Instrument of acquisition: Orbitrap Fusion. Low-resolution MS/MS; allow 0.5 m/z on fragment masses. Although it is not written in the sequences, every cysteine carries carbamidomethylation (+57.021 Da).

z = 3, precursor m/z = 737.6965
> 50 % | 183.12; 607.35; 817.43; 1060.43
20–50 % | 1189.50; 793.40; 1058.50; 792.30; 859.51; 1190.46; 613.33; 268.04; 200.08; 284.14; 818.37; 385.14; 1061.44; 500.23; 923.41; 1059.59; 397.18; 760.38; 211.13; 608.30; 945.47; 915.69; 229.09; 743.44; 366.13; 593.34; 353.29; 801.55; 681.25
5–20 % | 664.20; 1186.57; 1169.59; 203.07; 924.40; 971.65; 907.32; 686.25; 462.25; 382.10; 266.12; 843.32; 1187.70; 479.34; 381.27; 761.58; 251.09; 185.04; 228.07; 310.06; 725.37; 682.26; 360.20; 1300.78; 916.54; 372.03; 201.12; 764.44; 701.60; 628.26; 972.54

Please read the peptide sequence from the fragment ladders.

The precursor appears at m/z 737.6965 with charge 3+; its neutral mass is 2210.068 Da.

y series | from C-terminus | start H2O + H+ (19.018):
y ion 185.04: +166.02 = residues left unassigned
y ion 385.14: +200.10 = possibly A + E, or L/I + S, or T + V (order not shown)
y ion 500.23: +115.09 = D
y ion 613.33: +113.10 = L/I
y ion 760.38: +147.05 = F
y ion 817.43: +57.05 = G
y ion 945.47: +128.04 = K/Q
y ion 1060.43: +114.96 = D
y ion 1189.50: +129.07 = E
Subtract the last y ion from the whole peptide (MH+): 1021.57 = residues left unassigned

b-ion series, N-terminus onward, starting at 1.007 (a proton):
b2 251.09: +250.08 = possibly H + L/I, or S + Y (order not shown)
b3 366.13: +115.04 = D
b4 479.34: +113.21 = L/I
b5 593.34: +114.00 = N
b6 664.20: +70.86 = A
b7 792.30: +128.10 = K/Q

The complement of y 1189.50 lies 230.28 from b 792.30: possibly D + D, or E + T, or M + V (order not shown)

The steps fix [250.08 Da]DLNA(K/Q)[230.28 Da]ED(K/Q)GFLD[200.10 Da][166.02 Da], where a mass stands for residues that they leave open. I and L are not distinguished.

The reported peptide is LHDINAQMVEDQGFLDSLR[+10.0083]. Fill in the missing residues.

250.08: LH, 250.143 by calculation
230.28: MV, 230.109 by calculation
200.10: SL, 200.116 by calculation
166.02: R[+10.0083], 166.109 by calculation
The whole peptide comes to 2210.067 Da, against 2210.068 measured.

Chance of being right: 99%
Fragment annotation: 817.43: y7, 1060.43: y9, 1189.50: y10, 792.30: b7, 1190.46: y10+i, 613.33: y5, 818.37: y7+i, 385.14: y3, 1061.44: y9+i, 500.23: y4, 923.41: b8 or y16^2, 760.38: y6, 945.47: y8, 366.13: b3, 593.34: b5, 664.20: b6, 462.25: b8^2, 479.34: b4, 251.09: b2, 185.04: y1